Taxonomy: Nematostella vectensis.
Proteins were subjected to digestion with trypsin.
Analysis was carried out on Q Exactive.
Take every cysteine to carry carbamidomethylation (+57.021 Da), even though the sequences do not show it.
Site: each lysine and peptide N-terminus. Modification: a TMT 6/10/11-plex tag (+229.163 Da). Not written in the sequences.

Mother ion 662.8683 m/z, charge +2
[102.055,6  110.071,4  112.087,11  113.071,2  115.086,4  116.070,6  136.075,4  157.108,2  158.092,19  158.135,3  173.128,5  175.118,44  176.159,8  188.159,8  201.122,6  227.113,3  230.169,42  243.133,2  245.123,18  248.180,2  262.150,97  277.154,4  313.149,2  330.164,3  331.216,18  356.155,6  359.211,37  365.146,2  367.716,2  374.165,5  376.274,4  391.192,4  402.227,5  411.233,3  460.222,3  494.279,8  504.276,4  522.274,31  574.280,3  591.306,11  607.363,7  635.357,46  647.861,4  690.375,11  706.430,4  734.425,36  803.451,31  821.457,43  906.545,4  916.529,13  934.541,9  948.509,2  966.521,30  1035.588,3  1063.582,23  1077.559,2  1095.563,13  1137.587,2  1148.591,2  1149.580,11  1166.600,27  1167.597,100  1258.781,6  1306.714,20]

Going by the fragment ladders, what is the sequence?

At charge 2+, a precursor m/z of 662.8683 gives a neutral mass of 1323.722 Da.

y ions read from the C-terminal end; the starting point is water plus a proton (19.018):
y1 175.118: +156.100 = R
y2 262.150: +87.032 = S
y3 391.192: +129.042 = E
y4 504.276: +113.084 = L/I
y5 591.306: +87.030 = S
y6 690.375: +99.069 = V
y7 803.451: +113.076 = L/I
y8 966.521: +163.070 = Y
Remaining mass between the last y ion and MH+: 358.21 = E with the terminal +229.16

The b-ion series, read from the N-terminus, with a start of 1.007 (one proton):
b1 359.211: +358.204 = E with the terminal +229.16
b2 522.274: +163.063 = Y
b3 635.357: +113.083 = L/I
b4 734.425: +99.068 = V
b5 821.457: +87.032 = S
b6 934.541: +113.084 = L/I
b7 1063.582: +129.041 = E
The last b ion falls 243.14 short of MH+ minus water, which corresponds to possibly R + S

Match = EYLVSIESR, mass (calc.) = 1323.724 Da. The mass differences alone cannot distinguish L from I.

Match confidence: secure, 99%
Marked peaks: 175.12 is y_1 | 262.15 is y_2 | 391.19 is y_3 | 504.28 is y_4 | 591.31 is y_5 | 690.38 is y_6 | 803.45 is y_7 | 966.52 is y_8 | 359.21 is b_1 | 522.27 is b_2 | 635.36 is b_3 | 734.43 is b_4 | 821.46 is b_5 | 934.54 is b_6 | 1063.58 is b_7 | 157.11 is y_1-H2O | 158.09 is y_1-NH3 | 245.12 is y_2-NH3 | 374.17 is y_3-NH3 | 574.28 is y_5-NH3 | 948.51 is y_8-H2O | 916.53 is b_6-H2O | 331.22 is a_1 | 494.28 is a_2 | 607.36 is a_3 | 706.43 is a_4 | 906.55 is a_6 | 1035.59 is a_7 | 173.13 is int. SI-CO | 201.12 is int. SI | 243.13 is int. IE | 277.15 is int. YL | 330.16 is int. SIE | 102.06 is imm(E) | 112.09 is imm(R-NH3) | 136.08 is imm(Y) | 230.17 is whole tag